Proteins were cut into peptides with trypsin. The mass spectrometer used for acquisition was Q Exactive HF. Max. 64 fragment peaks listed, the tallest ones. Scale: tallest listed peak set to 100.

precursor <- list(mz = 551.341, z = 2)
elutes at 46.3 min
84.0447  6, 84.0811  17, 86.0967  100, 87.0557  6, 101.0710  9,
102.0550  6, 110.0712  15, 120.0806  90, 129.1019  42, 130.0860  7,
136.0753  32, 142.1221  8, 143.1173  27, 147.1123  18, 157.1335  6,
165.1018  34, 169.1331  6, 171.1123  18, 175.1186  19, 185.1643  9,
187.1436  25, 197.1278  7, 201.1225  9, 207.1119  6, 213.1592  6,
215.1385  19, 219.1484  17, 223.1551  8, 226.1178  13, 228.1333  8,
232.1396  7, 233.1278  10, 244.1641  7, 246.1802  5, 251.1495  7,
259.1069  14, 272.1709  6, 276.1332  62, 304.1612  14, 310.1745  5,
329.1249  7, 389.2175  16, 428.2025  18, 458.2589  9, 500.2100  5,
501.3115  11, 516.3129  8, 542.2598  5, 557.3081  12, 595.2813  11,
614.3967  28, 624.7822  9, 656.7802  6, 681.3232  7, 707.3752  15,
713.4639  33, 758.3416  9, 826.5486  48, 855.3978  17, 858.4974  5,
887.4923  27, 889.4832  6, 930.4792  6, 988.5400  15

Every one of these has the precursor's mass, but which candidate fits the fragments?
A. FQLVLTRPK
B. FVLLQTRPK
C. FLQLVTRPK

Choice A, FQLVLTRPK. Matched b and y ions by option: 8 for A, 3 for B and 5 for C.

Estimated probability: 99%
Fragment ions: 84.0447: Imm-Q-17, 84.0811: Imm-K-17, 86.0967: Imm-L/I, 101.0710: Imm-Q, 120.0806: Imm-F, 129.1019: y1-18, 130.0860: y1-17, 147.1123: y1, 185.1643: int. LV-28, 187.1436: int. LT-28, 197.1278: int. LT-18, 213.1592: int. LV, 215.1385: int. LT, 244.1641: y2, 259.1069: b2-17, 276.1332: b2, 389.2175: b3, 501.3115: y4, 614.3967: y5, 713.4639: y6, 826.5486: y7